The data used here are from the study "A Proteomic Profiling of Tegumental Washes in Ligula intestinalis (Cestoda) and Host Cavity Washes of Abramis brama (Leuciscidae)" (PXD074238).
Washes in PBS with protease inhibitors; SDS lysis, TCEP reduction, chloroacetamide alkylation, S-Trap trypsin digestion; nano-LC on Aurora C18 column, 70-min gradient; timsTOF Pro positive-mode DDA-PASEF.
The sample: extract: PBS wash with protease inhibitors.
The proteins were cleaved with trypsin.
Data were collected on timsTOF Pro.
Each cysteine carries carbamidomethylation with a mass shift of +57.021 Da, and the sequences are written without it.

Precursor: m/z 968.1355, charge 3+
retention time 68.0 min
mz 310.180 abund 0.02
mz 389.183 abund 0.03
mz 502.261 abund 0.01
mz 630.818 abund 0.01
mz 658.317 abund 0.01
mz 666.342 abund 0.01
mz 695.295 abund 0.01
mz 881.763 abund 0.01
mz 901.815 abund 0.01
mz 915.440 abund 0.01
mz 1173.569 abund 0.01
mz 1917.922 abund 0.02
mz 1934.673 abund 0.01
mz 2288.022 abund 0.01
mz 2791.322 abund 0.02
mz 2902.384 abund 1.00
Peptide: unknown
Neutral mass: 2901.385 Da